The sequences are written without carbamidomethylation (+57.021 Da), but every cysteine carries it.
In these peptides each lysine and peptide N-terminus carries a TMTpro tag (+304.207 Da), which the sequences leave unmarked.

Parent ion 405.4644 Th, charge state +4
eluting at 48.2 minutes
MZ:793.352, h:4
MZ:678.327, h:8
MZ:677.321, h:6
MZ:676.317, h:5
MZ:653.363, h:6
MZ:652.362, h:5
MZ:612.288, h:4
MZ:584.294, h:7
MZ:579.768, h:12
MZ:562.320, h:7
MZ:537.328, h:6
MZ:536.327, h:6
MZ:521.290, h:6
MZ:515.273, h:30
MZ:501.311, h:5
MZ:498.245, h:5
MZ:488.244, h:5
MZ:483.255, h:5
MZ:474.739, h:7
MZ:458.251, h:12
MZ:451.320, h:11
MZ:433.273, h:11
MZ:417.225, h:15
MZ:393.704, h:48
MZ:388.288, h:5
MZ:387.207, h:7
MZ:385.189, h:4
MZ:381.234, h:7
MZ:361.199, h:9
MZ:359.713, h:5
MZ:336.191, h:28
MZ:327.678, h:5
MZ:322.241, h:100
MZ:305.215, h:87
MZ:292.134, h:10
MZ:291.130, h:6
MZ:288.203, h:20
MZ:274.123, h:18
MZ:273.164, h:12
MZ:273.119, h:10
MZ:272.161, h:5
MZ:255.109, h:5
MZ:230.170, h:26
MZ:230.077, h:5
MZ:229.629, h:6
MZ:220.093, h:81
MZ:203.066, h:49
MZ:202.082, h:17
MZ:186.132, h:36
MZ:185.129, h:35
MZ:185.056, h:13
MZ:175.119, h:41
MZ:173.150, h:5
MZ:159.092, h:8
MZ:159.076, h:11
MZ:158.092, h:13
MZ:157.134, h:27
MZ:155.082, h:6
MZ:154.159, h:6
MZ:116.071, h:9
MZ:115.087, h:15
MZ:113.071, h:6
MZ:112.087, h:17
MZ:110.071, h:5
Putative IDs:
  RGAEDDRGPWR [secure, 99%]
PTMs: only the fixed ones
Matched intensity: 35%
Bond coverage: 8 of 10
Species: Homo sapiens
Neutral mass: 1617.828 Da
Stretches of unproven order: G2-E4
Ion assignments: 112.087: Imm-R-NH3, 158.092: y1-NH3, 159.092: Imm-W, 175.119: y1, 229.629: y3^2, 305.215: whole tag, 327.678: y5-NH3^2, 336.191: y5^2, 359.713: b4^2, 361.199: y2, 385.189: y6-NH3^2, 393.704: y6^2, 417.225: b5^2, 458.251: y3, 474.739: b6^2, 498.245: y4-NH3, 501.311: b2-NH3, 515.273: y4, 579.768: y10^2

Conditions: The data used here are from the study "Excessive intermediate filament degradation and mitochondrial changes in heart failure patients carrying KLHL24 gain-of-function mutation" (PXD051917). The sample was sourced from Homo sapiens. Proteolytic enzyme: trypsin. Peptides were fragmented with HCD and the spectra were recorded on Orbitrap Exploris 480.